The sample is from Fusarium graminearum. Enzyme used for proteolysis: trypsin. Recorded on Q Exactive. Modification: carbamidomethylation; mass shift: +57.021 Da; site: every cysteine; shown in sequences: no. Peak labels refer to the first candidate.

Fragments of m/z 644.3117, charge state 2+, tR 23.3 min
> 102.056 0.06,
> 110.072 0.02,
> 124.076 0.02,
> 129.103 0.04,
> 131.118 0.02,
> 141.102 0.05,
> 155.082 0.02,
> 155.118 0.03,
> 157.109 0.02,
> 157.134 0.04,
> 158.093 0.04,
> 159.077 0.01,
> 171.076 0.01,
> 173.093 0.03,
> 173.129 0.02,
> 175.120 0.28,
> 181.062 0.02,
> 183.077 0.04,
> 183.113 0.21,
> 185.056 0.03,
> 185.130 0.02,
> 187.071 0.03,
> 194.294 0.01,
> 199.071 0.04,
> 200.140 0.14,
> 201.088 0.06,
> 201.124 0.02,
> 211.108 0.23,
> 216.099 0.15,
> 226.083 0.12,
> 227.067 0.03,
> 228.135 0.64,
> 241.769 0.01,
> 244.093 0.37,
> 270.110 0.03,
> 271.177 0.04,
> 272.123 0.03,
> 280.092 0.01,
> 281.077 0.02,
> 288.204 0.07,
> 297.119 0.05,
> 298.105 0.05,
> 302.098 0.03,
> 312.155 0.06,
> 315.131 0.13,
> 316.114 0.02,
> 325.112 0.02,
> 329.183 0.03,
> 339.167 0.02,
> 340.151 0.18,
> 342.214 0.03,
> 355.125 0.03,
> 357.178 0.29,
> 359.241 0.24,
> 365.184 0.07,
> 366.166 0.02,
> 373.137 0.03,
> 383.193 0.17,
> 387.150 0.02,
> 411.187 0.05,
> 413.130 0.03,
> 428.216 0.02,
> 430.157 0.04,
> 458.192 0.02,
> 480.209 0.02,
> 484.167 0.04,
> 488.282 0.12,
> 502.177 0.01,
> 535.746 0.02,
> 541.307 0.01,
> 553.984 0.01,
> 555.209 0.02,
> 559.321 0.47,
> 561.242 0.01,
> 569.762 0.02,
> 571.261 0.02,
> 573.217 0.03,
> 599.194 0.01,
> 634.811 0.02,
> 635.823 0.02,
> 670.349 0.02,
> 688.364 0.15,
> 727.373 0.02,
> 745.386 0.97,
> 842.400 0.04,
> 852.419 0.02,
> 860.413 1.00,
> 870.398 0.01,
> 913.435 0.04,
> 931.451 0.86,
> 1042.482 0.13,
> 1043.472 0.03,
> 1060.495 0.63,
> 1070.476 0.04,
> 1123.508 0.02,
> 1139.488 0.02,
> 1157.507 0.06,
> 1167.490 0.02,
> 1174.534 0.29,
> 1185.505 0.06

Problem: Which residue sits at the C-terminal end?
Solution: Arginine, i.e. R.

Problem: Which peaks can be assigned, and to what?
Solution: [(175.120, "y(1)"), (288.204, "y(2)"), (359.241, "y(3)"), (488.282, "y(4)"), (559.321, "y(5)"), (688.364, "y(6)"), (745.386, "y(7)"), (860.413, "y(8)"), (931.451, "y(9)"), (1060.495, "y(10)"), (1174.534, "y(11)"), (228.135, "b(2)"), (357.178, "b(3)"), (428.216, "b(4)"), (157.109, "y(1)-H2O"), (158.093, "y(1)-NH3"), (271.177, "y(2)-NH3"), (342.214, "y(3)-NH3"), (541.307, "y(5)-H2O"), (670.349, "y(6)-H2O"), (727.373, "y(7)-H2O"), (842.400, "y(8)-H2O"), (913.435, "y(9)-H2O"), (1042.482, "y(10)-H2O"), (1043.472, "y(10)-NH3"), (1157.507, "y(11)-NH3"), (211.108, "b(2)-NH3"), (339.167, "b(3)-H2O"), (340.151, "b(3)-NH3"), (411.187, "b(4)-NH3"), (200.140, "a(2)"), (329.183, "a(3)"), (157.134, "internal AI-CO"), (159.077, "internal AD-CO"), (173.093, "internal EA-CO"), (183.077, "internal EA-H2O"), (185.130, "internal AI"), (187.071, "internal AD"), (201.088, "internal EA"), (216.099, "internal NE-CO"), (226.083, "internal NE-H2O"), (244.093, "internal NE"), (272.123, "internal AEA"), (297.119, "internal NEA-H2O"), (298.105, "internal EAD-H2O"), (302.098, "internal DGE"), (315.131, "internal NEA"), (316.114, "internal EAD"), (373.137, "internal EADG"), (387.150, "internal GEAE"), (430.157, "internal NEAD"), (102.056, "E immonium")]

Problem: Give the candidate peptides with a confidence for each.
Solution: INEADGEAEAIR
Confidence: 0.99

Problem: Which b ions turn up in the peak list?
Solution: b2, b3 and b4.

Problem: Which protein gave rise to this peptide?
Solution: Band 7 domain-containing protein (FUG_LOCUS89535, A0A2H3H408, Gibberella zeae), residues 269 to 280.

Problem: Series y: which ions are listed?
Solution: y1, y2, y3, y4, y5, y6, y7, y8, y9, y10 and y11.